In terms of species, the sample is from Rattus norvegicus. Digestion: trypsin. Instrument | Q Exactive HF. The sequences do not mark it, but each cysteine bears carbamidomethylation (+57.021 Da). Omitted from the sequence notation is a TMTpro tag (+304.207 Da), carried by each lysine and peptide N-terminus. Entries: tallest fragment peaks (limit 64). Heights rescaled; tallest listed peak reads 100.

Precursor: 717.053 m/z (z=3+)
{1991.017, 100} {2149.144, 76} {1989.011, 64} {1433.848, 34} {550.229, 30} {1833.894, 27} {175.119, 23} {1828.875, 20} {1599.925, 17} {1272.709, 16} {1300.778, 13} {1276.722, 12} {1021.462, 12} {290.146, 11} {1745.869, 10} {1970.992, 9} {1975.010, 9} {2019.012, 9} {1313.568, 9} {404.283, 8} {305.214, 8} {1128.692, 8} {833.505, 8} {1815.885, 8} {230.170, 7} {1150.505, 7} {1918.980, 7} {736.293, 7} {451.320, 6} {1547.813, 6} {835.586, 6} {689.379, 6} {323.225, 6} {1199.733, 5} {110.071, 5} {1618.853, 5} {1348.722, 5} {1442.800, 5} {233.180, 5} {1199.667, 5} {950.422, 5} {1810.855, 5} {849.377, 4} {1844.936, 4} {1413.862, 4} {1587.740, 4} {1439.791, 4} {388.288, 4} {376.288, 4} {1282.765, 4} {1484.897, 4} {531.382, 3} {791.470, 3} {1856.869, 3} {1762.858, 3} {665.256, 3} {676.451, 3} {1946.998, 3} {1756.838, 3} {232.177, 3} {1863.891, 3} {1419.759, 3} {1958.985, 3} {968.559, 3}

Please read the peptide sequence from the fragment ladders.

The precursor has m/z 717.053 and charge 3+, which gives a neutral mass of 2148.137 Da.

y ladder (C-terminus first), start = water + proton (19.018):
y1 175.119: +156.101 = R
y2 290.146: +115.027 = D
y4 550.229: +260.083 = tentatively E + M, order unknown
y5 665.256: +115.027 = D
y6 736.293: +71.037 = A
y7 849.377: +113.084 = L/I
y8 950.422: +101.045 = T
y9 1021.462: +71.040 = A
y10 1150.505: +129.043 = E
y11 1313.568: +163.063 = Y
y12 1745.869: +432.301 = K(+304.21)
Difference between MH+ and the last y ion: 403.28 = V with the terminal +304.21

b series, read from the N-terminus, starting from a proton (1.007):
b1 404.283: +403.276 = V with the terminal +304.21
b ion 1128.692: +724.409 = a gap (residues unknown)
b ion 1199.733: +71.041 = A
b ion 1300.778: +101.045 = T
b ion 1413.862: +113.084 = L/I
b ion 1484.897: +71.035 = A
b ion 1599.925: +115.028 = D

These singly charged ions give only part of the sequence: VKYEATLAD<gap 260.083>DR. Mass does not tell L from I, so L stands for either.

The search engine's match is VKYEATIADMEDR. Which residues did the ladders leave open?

- ME: calculated 260.083, observed 260.083
Calculated mass 2148.138 Da; observed 2148.137 Da.

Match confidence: confident
Marked peaks: y1 (175.119), y2 (290.146), y4 (550.229), y5 (665.256), y6 (736.293), y7 (849.377), y8 (950.422), y9 (1021.462), y10 (1150.505), y11 (1313.568), y12 (1745.869), b1 (404.283), b4 (1128.692), b5 (1199.733), b6 (1300.778), b7 (1413.862), b8 (1484.897), b9 (1599.925), b6-H2O (1282.765), a1 (376.288), parent (2149.144), tag ion (305.214)